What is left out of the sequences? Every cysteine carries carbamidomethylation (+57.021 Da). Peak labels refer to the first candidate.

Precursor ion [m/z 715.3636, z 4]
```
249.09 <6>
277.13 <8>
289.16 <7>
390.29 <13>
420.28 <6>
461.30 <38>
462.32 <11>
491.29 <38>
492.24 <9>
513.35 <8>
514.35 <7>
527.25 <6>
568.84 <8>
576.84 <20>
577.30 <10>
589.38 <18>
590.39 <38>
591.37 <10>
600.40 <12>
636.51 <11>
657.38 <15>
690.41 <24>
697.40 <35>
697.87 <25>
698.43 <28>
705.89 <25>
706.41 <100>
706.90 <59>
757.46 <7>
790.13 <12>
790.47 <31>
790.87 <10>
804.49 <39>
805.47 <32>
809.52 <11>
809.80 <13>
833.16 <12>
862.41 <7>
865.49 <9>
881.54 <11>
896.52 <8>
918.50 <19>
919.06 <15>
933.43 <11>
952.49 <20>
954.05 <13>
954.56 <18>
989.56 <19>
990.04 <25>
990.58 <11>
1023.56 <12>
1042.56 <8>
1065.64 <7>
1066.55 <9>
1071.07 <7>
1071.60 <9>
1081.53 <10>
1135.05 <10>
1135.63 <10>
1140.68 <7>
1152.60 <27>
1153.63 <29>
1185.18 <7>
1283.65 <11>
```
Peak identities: 491.29 -> y5+; 590.39 -> y6+; 881.54 -> y8+; 952.49 -> y9+; 1023.56 -> y10+; 568.84 -> y11++; 706.90 -> y20+++; 896.52 -> y25+++; 862.41 -> b16++; 918.50 -> b17++; 954.05 -> b18++; 989.56 -> b19++; 1071.07 -> b20++; 1135.05 -> b21++; 492.24 -> y5+ 13C; 591.37 -> y6+ 13C
Likeliest peptide: GDLDILNFALNAEHQAIAAYQVGAESK
Confidence: 0.90
Modifications: none; Theoretical neutral mass: 2857.4246 Da; Precursor mass error: +0.2 ppm; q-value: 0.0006; Protein: Ferritin (BAE27_14090, A0A1E7YYQ1); Observed mass: 2857.425 Da; Order not shown by the fragments: G1-D2, L3-N7, F8-A16, G23-K27

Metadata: This one is from Acidithiobacillus caldus. Conditions of this sample: material: planktonic cells. Proteins were proteolysed with trypsin. The instrument in this experiment was LTQ Orbitrap Elite. Fragment m/z values are accurate only to about 0.5.